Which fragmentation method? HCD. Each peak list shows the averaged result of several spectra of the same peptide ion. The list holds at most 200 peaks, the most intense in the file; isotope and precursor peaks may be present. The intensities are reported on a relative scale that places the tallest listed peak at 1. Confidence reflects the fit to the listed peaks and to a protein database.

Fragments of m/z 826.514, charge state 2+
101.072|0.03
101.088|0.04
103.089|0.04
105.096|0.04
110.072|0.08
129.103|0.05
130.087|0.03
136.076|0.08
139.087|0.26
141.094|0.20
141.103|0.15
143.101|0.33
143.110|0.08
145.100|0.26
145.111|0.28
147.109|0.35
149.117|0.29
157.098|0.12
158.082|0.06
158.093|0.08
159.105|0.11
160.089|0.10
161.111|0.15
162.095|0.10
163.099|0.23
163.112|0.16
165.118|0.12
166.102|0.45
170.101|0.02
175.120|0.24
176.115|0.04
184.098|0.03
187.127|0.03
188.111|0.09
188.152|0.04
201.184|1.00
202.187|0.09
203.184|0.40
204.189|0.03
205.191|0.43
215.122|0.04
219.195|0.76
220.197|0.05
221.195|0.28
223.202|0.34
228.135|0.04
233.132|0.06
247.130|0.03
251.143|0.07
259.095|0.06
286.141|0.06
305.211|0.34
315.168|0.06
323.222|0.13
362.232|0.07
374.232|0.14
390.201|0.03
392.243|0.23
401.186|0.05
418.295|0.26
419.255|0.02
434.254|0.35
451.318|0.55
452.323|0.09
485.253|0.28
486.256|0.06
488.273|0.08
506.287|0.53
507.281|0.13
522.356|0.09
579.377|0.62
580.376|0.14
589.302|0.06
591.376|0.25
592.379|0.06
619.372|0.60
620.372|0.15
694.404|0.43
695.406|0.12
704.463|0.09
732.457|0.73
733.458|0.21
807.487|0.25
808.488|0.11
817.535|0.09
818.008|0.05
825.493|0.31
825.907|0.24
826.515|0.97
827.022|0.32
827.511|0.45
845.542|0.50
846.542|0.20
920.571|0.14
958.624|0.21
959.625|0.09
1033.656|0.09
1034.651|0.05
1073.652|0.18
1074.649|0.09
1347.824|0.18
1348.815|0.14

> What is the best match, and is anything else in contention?
[iTRAQ8plex]-SNILIIN[Deamidated]GAK[iTRAQ8plex]
ID confidence: 99%

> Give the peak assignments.
int IN[Deamidated]G 286.141, intact tag 305.211, b1 392.243, y1 451.318, y1 13C 452.323, b2-H2O 488.273, b2 506.287, y2 522.356, y3 579.377, y3 13C 580.376, a3 591.376, a3 13C 592.379, b3 619.372, b3 13C 620.372, y4 694.404, y4 13C 695.406, a4 704.463, b4 732.457, b4 13C 733.458, y5 807.487, y5 13C 808.488, a5 817.535, precursor-NH3++ 818.008, precursor++ 826.515, precursor++ 13C 827.022, precursor++ 13C2 827.511, b5 845.542, b5 13C 846.542, y6 920.571, b6 958.624, b6 13C 959.625, y7 1033.656, y7 13C 1034.651, b7 1073.652, b7 13C 1074.649

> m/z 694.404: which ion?
Ion: y4. m/z: 694.404. Corresponds to the last 4 residues (NGAK), charge 1+.

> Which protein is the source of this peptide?
NADPH:quinone oxidoreductase MdaB (mdaB, P0AEY5), residues 2 to 11.

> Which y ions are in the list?
y1, y2, y3, y4, y5, y6 and y7.

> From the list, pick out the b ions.
b1, b2, b3, b4, b5, b6 and b7.